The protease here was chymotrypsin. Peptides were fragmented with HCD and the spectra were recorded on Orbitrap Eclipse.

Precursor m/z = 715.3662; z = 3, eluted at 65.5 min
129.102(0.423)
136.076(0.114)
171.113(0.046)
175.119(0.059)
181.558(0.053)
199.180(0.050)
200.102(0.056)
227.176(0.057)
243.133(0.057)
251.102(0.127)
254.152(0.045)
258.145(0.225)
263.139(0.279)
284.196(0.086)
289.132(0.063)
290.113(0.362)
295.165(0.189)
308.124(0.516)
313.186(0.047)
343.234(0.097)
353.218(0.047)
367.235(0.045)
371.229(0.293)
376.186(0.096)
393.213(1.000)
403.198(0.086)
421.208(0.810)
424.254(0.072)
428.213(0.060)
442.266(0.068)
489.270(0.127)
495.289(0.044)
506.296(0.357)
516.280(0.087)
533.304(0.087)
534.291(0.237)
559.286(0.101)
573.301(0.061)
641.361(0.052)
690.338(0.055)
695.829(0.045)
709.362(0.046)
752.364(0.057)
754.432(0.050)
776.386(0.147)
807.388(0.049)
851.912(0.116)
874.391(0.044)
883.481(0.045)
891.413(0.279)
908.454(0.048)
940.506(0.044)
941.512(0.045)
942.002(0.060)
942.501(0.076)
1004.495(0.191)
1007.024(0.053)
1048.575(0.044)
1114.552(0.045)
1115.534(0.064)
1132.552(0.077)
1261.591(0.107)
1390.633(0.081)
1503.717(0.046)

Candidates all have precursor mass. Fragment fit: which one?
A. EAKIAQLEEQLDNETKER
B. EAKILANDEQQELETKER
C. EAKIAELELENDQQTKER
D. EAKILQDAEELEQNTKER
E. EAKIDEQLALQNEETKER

A, i.e. EAKIAQLEEQLDNETKER. The counts of b and y ions that match are 17 for A, 5 for B, 5 for C, 5 for D and 5 for E.

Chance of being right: 0.99
Peak labels: 175.12 y1, 533.30 y4, 776.39 y6, 891.41 y7, 1004.50 y8, 1132.55 y9, 1261.59 y10, 1390.63 y11, 695.83 y11^2, 1503.72 y12, 752.36 y12^2, 851.91 y14^2, 908.45 y15^2, 442.27 b4, 641.36 b6, 754.43 b7, 883.48 b8, 516.28 y4-NH3, 874.39 y7-NH3, 1114.55 y9-H2O, 1115.53 y9-NH3, 807.39 y13-H2O^2, 424.25 b4-H2O, 495.29 b5-H2O, 709.36 prec-H2O^3, 313.19 internal IAQ